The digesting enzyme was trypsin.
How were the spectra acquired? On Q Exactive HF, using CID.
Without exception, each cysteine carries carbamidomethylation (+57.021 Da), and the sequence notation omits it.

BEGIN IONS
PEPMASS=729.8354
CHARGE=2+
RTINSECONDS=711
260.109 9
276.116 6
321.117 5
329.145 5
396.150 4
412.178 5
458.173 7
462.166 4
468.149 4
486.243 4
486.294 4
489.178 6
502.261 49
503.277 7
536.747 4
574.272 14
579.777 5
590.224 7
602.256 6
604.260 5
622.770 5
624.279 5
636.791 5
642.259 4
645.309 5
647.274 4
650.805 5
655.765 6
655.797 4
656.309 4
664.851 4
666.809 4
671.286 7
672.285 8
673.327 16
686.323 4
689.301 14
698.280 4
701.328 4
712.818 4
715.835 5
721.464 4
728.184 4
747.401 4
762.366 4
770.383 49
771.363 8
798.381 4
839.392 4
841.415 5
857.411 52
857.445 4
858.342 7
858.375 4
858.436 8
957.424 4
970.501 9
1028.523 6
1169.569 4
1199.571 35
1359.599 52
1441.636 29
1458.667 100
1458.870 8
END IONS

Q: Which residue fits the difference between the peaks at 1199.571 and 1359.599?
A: Gap 160.028: cysteine (C) with carbamidomethylation, residue mass 160.031.

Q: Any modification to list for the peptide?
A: Yes. Modification list: deamidation on N3.

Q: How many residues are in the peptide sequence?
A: It has 15 residues.

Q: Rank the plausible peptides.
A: VCN[+0.9840]GGISPGNPGNSK
Match probability: 0.95

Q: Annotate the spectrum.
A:
prec: 1458.667
y9: 857.411
y14: 1359.599
y8: 770.383
y5: 502.261
y13: 1199.571
y7: 673.327
b7: 689.301
a6: 574.272
b2: 260.109
y10: 970.501
b7-H2O: 671.286
b5: 489.178
b6: 602.256
b10: 957.424
y7-NH3: 656.309
y9-H2O: 839.392

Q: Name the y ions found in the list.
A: y5, y7, y8, y9, y10, y13 and y14.